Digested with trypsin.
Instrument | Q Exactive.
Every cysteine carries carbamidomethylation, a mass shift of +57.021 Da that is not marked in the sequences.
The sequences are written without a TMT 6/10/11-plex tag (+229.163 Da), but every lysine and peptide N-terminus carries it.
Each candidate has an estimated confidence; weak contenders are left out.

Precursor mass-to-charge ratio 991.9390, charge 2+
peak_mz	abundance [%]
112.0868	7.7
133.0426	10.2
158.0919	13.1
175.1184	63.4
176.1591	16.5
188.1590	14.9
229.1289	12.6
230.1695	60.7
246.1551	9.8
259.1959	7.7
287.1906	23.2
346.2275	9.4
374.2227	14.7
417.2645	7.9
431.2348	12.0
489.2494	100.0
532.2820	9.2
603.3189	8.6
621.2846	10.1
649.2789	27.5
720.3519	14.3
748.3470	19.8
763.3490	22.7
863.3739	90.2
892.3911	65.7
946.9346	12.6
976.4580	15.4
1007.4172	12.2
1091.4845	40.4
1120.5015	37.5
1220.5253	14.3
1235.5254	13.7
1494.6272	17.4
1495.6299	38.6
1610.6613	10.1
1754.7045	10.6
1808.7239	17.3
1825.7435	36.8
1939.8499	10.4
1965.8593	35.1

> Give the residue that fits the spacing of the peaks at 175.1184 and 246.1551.
Gap: 71.0367 | Match: alanine (A) | Residue mass: 71.0371

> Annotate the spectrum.
489.2494 = b3; 863.3739 = b6; 892.3911 = y8; 175.1184 = y1; 230.1695 = intact tag; 1091.4845 = b8; 1120.5015 = y10; 649.2789 = b4; 287.1906 = b1; 763.3490 = y7; 748.3470 = b5; 1494.6272 = y13; 976.4580 = b7; 374.2227 = b2; 1220.5253 = b9; 720.3519 = a5; 1235.5254 = y11; 158.0919 = y1-NH3; 229.1289 = y2-NH3; 1007.4172 = y9; 431.2348 = y4; 133.0426 = immonium C(cam); 621.2846 = a4; 246.1551 = y2; 346.2275 = a2; 532.2820 = y5; 603.3189 = y6; 112.0868 = immonium R-NH3; 259.1959 = a1

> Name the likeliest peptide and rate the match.
GSDCVDIDECATGQAR
Match confidence: very strong
Also possible: n/a